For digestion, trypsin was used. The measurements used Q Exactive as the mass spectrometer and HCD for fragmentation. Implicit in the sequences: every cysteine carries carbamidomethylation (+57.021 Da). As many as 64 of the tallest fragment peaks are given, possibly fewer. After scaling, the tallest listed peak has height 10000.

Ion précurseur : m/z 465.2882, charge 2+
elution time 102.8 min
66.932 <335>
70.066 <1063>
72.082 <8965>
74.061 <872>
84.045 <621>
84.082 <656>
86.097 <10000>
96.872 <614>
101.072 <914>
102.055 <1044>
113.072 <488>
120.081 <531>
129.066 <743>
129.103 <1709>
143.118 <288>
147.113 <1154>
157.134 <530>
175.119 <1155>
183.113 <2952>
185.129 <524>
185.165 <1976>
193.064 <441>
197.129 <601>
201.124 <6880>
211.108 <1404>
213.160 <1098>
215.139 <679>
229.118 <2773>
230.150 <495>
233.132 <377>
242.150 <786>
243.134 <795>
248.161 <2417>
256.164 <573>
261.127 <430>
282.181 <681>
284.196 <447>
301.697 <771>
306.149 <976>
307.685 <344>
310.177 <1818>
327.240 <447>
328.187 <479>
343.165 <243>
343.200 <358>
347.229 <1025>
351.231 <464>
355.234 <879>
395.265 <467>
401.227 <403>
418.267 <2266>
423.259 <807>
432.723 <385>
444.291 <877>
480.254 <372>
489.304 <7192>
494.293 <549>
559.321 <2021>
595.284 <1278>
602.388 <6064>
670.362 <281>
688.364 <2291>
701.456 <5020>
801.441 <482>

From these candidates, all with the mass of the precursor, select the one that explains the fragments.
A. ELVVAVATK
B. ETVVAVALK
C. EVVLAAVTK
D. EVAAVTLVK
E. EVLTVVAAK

The peptide is EVVLAAVTK (C).

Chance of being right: 0.99
Annotation: {"imm L/I": 86.10, "imm V": 72.08, "y5": 489.30, "a2": 201.12, "y6": 602.39, "y7": 701.46, "b2": 229.12, "y2": 248.16, "y4": 418.27, "internal VL-CO": 185.17, "b3-H2O": 310.18, "y1-H2O": 129.10, "b2-H2O": 211.11, "y1": 147.11, "internal VL": 213.16, "a1": 102.06, "y3": 347.23, "internal VLAA": 355.23, "imm T": 74.06, "b4-H2O": 423.26, "y6 2+": 301.70, "imm K-NH3": 84.08, "imm E-H2O": 84.05, "internal LAA": 256.16, "b5-H2O": 494.29, "internal LA-CO": 157.13, "internal LA": 185.13, "y2-H2O": 230.15, "b3": 328.19, "y7 2+": 351.23, "internal VLA": 284.20, "internal AAVT": 343.20}
Probably mixed in: GALEDGLVR [z=2] - b2 129.07, y1 175.12, b3 242.15, y4 444.29, y5 559.32, y6 688.36, y7 801.44